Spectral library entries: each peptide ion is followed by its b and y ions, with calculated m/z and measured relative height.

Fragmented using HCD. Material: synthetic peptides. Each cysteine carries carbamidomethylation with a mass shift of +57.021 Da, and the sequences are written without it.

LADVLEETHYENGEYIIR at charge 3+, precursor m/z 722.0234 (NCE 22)
175.119 = 3 = y1
185.128 = 28 = b2
300.155 = 22 = b3
399.224 = 18 = b4
401.287 = 1 = y3
432.732 = 1 = y7^2
504.753 = 1 = b9^2
512.308 = 11 = b5
564.350 = 5 = y4
641.350 = 3 = b6
647.315 = 5 = y10^2
650.806 = 5 = b11^2
697.839 = 7 = y11^2
707.828 = 1 = b12^2
750.414 = 4 = y6
762.360 = 12 = y12^2
770.393 = 1 = b7
800.860 = 2 = b14^2
826.881 = 50 = y13^2
864.457 = 5 = y7
882.392 = 1 = b15^2
883.423 = 87 = y14^2
932.957 = 20 = y15^2
990.471 = 100 = y16^2
993.500 = 3 = y8
1025.990 = 29 = y17^2
1156.563 = 2 = y9
1300.606 = 1 = b11

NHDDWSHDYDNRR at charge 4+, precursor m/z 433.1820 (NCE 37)
166.114 = 1 = y2^2
175.119 = 30 = y1
223.135 = 100 = y3^2
252.109 = 17 = b2
280.649 = 6 = y4^2
325.818 = 7 = y7^3
331.220 = 1 = y2
362.180 = 30 = y5^2
367.136 = 3 = b3
419.694 = 25 = y6^2
445.263 = 5 = y3
482.163 = 6 = b4
488.223 = 19 = y7^2
504.184 = 1 = b8^2
531.739 = 20 = y8^2
624.779 = 4 = y9^2
682.292 = 5 = y10^2
723.353 = 2 = y5

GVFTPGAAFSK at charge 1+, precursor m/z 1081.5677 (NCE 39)
147.113 = 40 = y1
157.097 = 27 = b2
234.145 = 66 = y2
304.166 = 44 = b3
381.213 = 70 = y3
405.213 = 17 = b4
452.250 = 33 = y4
523.287 = 18 = y5
580.309 = 28 = y6
677.362 = 100 = y7

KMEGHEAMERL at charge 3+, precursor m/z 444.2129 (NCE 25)
132.102 = 2 = y1
260.143 = 2 = b2
274.647 = 4 = y4^2
288.203 = 7 = y2
292.136 = 30 = b5^2
310.165 = 2 = y5^2
356.658 = 42 = b6^2
374.687 = 3 = y6^2
389.185 = 3 = b3
392.176 = 28 = b7^2
417.246 = 15 = y3
443.216 = 8 = y7^2
446.207 = 2 = b4
457.697 = 3 = b8^2
471.727 = 20 = y8^2
522.218 = 2 = b9^2
536.248 = 34 = y9^2
548.286 = 28 = y4
583.266 = 14 = b5
601.768 = 100 = y10^2
619.323 = 38 = y5
712.308 = 1 = b6
748.366 = 17 = y6
783.345 = 1 = b7
942.446 = 1 = y8
1071.489 = 1 = y9

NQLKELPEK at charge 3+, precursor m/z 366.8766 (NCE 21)
147.113 = 9 = y1
187.108 = 27 = y3^2
242.648 = 1 = b4^2
243.109 = 10 = b2
243.650 = 2 = y4^2
276.155 = 6 = y2
307.169 = 2 = b5^2
356.193 = 5 = b3
363.711 = 4 = b6^2
372.219 = 8 = y6^2
373.208 = 100 = y3
428.761 = 29 = y7^2
484.288 = 20 = b4
486.292 = 8 = y4
492.790 = 6 = y8^2
613.330 = 15 = b5
615.335 = 11 = y5
726.414 = 2 = b6
743.430 = 2 = y6

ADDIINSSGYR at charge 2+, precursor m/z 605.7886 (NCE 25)
175.119 = 3 = y1
187.071 = 10 = b2
302.098 = 71 = b3
338.182 = 2 = y2
395.204 = 8 = y3
398.701 = 3 = y7^2
415.182 = 49 = b4
455.243 = 2 = y8^2
482.236 = 13 = y4
512.757 = 2 = y9^2
528.266 = 12 = b5
569.268 = 24 = y5
570.270 = 5 = y10^2
642.309 = 2 = b6
683.311 = 100 = y6
729.341 = 2 = b7
796.395 = 99 = y7
816.373 = 1 = b8
909.479 = 9 = y8
1024.506 = 10 = y9
1036.458 = 1 = b10
1139.533 = 1 = y10

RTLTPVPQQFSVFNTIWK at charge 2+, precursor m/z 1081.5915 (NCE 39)
147.113 = 18 = y1
333.192 = 51 = y2
472.288 = 9 = b4
511.293 = 14 = b9^2
584.827 = 8 = b10^2
668.409 = 100 = b6
893.520 = 17 = b8
1021.579 = 8 = b9
1168.647 = 11 = b10
1255.679 = 10 = b11
1354.748 = 15 = b12

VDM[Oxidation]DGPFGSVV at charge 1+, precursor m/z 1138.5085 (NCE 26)
477.165 = 11 = b4
534.186 = 24 = b5
605.329 = 99 = y6
631.239 = 9 = b6
662.351 = 69 = y7
777.378 = 18 = y8
778.308 = 100 = b7
835.329 = 65 = b8
922.361 = 87 = b9
924.413 = 22 = y9
1021.430 = 95 = b10

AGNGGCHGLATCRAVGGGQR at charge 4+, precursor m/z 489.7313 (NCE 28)
129.066 = 15 = b2
175.119 = 8 = y1
243.109 = 2 = b3
474.242 = 8 = y5
480.581 = 10 = y14^3
480.743 = 15 = y9^2
531.267 = 13 = y10^2
533.925 = 7 = y15^3
552.932 = 17 = y16^3
566.786 = 25 = y11^2
571.939 = 67 = y17^3
609.953 = 76 = y18^3
628.960 = 100 = y19^3
651.838 = 28 = y13^2
720.368 = 16 = y14^2
828.894 = 3 = y16^2